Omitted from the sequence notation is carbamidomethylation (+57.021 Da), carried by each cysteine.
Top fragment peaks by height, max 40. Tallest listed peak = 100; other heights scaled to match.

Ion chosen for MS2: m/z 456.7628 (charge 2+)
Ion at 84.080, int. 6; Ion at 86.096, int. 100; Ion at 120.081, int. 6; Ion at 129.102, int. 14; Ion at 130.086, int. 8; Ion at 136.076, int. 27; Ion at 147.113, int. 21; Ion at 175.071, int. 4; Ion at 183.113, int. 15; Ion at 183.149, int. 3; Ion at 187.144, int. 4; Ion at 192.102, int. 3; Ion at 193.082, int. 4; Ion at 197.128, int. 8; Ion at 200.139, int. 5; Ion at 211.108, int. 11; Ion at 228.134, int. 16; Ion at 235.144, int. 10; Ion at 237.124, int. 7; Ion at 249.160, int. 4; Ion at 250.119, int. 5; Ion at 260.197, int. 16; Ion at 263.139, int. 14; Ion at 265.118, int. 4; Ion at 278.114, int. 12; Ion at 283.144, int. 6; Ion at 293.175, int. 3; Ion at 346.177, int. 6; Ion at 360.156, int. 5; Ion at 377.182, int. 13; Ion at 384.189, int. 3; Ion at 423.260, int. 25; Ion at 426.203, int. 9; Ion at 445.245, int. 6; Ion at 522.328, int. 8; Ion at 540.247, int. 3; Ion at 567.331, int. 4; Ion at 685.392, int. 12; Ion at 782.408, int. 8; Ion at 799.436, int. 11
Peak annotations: immonium K-NH3 at 84.080; immonium L/I at 86.096; y1-H2O at 129.102; y1-NH3 at 130.086; immonium Y at 136.076; y1 at 147.113; a2 at 200.139; b2-NH3 at 211.108; b2 at 228.134; int. YV-CO at 235.144; int. NY-CO at 250.119; y2 at 260.197; int. YV at 263.139; int. NY at 278.114; int. NYV at 377.182; y3 at 423.260; int. YVY at 426.203; y4 at 522.328; int. NYVY at 540.247; y5 at 685.392; y6-NH3 at 782.408; y6 at 799.436
Shortlist:
* LNYVYLK: 99%
PTMs: none
Molecular formula: C45H69N9O11
Intensity explained: 79%
Bonds covered: 6 of 6
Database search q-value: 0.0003
Order taken from the database: none

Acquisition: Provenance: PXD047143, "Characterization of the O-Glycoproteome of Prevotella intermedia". In terms of species, the sample is from Prevotella intermedia ATCC 25611 = DSM 20706. Recorded for this sample: strain: ATCC 25611. Proteins were digested with trypsin. Measured on Orbitrap Fusion Lumos.